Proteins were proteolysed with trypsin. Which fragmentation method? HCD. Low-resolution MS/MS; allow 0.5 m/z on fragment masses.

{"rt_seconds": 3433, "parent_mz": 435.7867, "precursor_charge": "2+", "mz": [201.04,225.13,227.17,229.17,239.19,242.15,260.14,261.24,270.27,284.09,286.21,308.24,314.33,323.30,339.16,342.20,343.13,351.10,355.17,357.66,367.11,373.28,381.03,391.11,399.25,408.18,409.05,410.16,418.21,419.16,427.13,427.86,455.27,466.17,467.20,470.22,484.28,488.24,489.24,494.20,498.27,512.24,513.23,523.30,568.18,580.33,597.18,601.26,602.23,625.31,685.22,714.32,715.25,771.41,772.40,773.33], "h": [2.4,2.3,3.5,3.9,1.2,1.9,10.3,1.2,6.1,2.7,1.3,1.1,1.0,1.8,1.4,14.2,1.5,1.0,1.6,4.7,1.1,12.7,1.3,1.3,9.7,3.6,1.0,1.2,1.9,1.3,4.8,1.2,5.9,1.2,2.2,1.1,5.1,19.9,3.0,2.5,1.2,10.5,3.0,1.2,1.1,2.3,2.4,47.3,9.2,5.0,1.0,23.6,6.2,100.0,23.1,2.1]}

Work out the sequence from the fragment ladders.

The precursor, m/z 435.7867 with charge state 2+, has neutral mass 869.559 Da.

In the y series, reading runs from the C-terminus and begins at water plus a proton (19.018):
y2 260.14: +241.12 = possibly K/Q + L/I (order not shown)
y3 373.28: +113.14 = L/I
y4 488.24: +114.96 = D
y5 601.26: +113.02 = L/I
y6 714.32: +113.06 = L/I
y7 771.41: +57.09 = G
The whole peptide (MH+) lies 99.16 above the last y ion, matching V

Result: VGLLDL[241.12], incomplete where a mass is shown. Each L may be isoleucine.

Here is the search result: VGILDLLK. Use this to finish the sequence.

241.12: LK, 241.179 by calculation
Its calculated mass is 869.559 Da, and the precursor gives 869.559.

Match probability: 0.99
Annotated peaks:
260.14 → y2
270.27 → b3
357.66 → y6²⁺
373.28 → y3
488.24 → y4
489.24 → y4 M+1
601.26 → y5
602.23 → y5 M+1
714.32 → y6
715.25 → y6 M+1
771.41 → y7
772.40 → y7 M+1